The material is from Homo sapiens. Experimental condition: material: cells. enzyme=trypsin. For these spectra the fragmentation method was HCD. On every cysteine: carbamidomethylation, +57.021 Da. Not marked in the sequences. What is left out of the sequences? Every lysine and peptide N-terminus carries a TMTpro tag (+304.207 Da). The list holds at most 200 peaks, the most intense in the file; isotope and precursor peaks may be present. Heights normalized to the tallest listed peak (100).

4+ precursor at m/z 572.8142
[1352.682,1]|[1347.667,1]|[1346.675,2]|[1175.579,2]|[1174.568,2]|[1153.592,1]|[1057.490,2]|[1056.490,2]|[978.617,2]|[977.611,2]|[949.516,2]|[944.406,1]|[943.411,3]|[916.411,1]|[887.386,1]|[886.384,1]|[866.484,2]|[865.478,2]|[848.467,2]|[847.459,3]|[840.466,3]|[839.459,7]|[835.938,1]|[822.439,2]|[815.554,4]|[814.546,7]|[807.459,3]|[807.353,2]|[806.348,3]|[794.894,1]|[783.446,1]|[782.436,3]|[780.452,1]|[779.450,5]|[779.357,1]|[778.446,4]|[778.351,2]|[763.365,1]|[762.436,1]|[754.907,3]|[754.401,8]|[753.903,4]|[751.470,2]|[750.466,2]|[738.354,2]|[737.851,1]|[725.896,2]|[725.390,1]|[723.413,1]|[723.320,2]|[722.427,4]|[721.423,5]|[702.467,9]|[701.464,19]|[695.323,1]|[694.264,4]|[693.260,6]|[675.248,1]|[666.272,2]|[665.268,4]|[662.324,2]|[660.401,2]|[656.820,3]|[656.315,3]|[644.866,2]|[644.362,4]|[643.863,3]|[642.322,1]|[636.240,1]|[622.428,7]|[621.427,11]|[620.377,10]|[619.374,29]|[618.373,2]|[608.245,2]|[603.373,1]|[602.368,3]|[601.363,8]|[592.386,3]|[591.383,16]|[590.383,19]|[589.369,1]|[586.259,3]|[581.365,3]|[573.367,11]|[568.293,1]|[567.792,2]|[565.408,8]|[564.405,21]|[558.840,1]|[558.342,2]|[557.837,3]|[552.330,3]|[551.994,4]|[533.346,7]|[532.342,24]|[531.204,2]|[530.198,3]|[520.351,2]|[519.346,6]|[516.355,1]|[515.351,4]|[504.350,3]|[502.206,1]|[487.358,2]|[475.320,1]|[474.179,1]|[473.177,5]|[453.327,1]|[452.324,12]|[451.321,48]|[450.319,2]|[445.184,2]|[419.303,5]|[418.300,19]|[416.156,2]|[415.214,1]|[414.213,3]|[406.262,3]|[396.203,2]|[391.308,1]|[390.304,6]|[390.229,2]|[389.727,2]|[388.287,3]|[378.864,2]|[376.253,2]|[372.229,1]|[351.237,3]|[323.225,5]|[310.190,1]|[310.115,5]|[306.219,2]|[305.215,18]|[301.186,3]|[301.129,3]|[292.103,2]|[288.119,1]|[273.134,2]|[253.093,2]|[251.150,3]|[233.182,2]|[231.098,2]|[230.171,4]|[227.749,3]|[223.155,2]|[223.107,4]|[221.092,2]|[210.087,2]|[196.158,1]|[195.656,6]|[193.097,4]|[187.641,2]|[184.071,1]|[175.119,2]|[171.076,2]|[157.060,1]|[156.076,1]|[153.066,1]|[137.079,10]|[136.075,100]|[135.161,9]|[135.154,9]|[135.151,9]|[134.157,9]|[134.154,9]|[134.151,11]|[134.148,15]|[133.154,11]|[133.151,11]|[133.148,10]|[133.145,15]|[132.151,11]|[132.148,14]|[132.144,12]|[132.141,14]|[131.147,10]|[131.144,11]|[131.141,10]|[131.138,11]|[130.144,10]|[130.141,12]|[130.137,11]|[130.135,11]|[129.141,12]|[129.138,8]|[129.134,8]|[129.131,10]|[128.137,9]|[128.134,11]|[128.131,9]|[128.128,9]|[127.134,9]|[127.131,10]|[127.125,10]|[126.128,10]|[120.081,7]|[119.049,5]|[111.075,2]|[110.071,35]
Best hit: INSYGYGDHYIHIK 99%
Chemical formula: C94[13C]14H160N22[15N]4O28; Precursor error: +1.3 ppm; Share of listed intensity explained: 76%; Backbone bonds with an ion: 12 of 13; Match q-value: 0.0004; From protein: DnaJ homolog subfamily A member 3, mitochondrial (DNAJA3, Q96EY1); Location: 396-409
Annotation: {"110.071": "Imm-H", "111.075": "Imm-H M+1", "126.128": "tag reporter", "127.125": "tag reporter", "127.131": "tag reporter", "127.134": "tag reporter", "128.128": "tag reporter", "128.131": "tag reporter", "128.134": "tag reporter", "128.137": "tag reporter", "129.131": "tag reporter", "129.134": "tag reporter", "129.138": "tag reporter", "129.141": "tag reporter", "130.135": "tag reporter", "130.137": "tag reporter", "130.141": "tag reporter", "130.144": "tag reporter", "131.138": "tag reporter", "131.141": "tag reporter", "131.144": "tag reporter", "131.147": "tag reporter", "132.141": "tag reporter", "132.144": "tag reporter", "132.148": "tag reporter", "132.151": "tag reporter", "133.145": "tag reporter", "133.148": "tag reporter", "133.151": "tag reporter", "133.154": "tag reporter", "134.148": "tag reporter", "134.151": "tag reporter", "134.154": "tag reporter", "134.157": "tag reporter", "135.151": "tag reporter", "135.154": "tag reporter", "135.161": "tag reporter", "136.075": "Imm-Y", "137.079": "Imm-Y M+1", "193.097": "internal YG-CO", "221.092": "internal YG", "223.155": "internal IH-CO", "251.150": "internal IH", "253.093": "internal DH", "273.134": "internal HY-CO", "301.129": "internal HY", "305.215": "intact tag", "306.219": "intact tag M+1", "310.115": "internal GDH", "351.237": "y3++", "372.229": "y6+++", "390.304": "a1+", "391.308": "a1+ M+1", "414.213": "internal HYI", "415.214": "internal HYI M+1", "416.156": "internal DHY", "418.300": "b1+", "419.303": "b1+ M+1", "451.321": "y1+", "452.324": "y1+ M+1", "453.327": "y1+ M+2", "473.177": "internal YGDH", "474.179": "internal YGDH M+1", "504.350": "a2+", "532.342": "b2+", "533.346": "b2+ M+1", "557.837": "y6++", "558.342": "y6++ M+1", "558.840": "y6++ M+2", "564.405": "y2+", "565.408": "y2+ M+1", "601.363": "b3-H2O+", "602.368": "b3-H2O+ M+1", "603.373": "b3-H2O+ M+2", "619.374": "b3+", "620.377": "b3+ M+1", "643.863": "y8++", "644.362": "y8++ M+1", "644.866": "y8++ M+2", "656.315": "b9++", "656.820": "b9++ M+1", "701.464": "y3+", "702.467": "y3+ M+1", "725.390": "y9++", "725.896": "y9++ M+1", "737.851": "b10++", "738.354": "b10++ M+1", "753.903": "y10++", "754.401": "y10++ M+1", "754.907": "y10++ M+2", "782.436": "b4+", "783.446": "b4+ M+1", "814.546": "y4+", "815.554": "y4+ M+1", "822.439": "b5-NH3+", "839.459": "b5+", "840.466": "b5+ M+1", "977.611": "y5+", "978.617": "y5+ M+1", "1174.568": "b8+", "1175.579": "b8+ M+1"}